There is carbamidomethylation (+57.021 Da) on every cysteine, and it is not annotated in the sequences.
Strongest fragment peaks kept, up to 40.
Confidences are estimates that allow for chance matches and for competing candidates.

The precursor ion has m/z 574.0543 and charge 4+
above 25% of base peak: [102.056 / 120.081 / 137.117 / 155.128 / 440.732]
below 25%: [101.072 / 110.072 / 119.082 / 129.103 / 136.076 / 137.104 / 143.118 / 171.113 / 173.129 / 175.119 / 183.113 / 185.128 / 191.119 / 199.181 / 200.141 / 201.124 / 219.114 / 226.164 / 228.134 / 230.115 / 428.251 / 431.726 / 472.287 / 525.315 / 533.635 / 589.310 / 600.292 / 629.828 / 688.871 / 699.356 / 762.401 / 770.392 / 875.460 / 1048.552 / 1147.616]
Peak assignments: 155.128 y1 +K[+8.0142], 226.164 y2 +A, 1048.552 y10, 1147.616 y11 +V, 688.871 y13++ +TQ, 762.401 y14++ +F, 600.292 b5, 699.356 b6 +V, 770.392 b7 +A, 137.117 y1-H2O, 629.828 y12-NH3++, 101.072 immonium Q, 102.056 immonium E, 120.081 immonium F
Interpretation: K[+8.0142]TCTTVAFTQVNSEDK[+8.0142]GALAK[+8.0142]
Probability: 90%
Other contenders: none close
Modified residues: a heavy SILAC label on K1, a heavy SILAC label on K16 and a heavy SILAC label on K21
Calculated mass: 2292.1846 Da
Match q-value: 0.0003
From protein: Large ribosomal subunit protein eL8 (RPL7A, P62424)
Neutral mass: 2292.188 Da
Residues the ladder does not order: K1-T5, T9-Q10, N12-L19

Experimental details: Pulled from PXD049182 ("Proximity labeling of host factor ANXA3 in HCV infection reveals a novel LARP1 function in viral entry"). Sample conditions: organism: Homo sapiens; hepatitis C virus; strain: Huh7.5; material: cell lysate streptavidin pull-down; extract: biotinylated proteins, streptavidin enrichment, in-gel trypsin digest. The digest was prepared with trypsin. The spectra come from Q Exactive, and fragmentation was by HCD.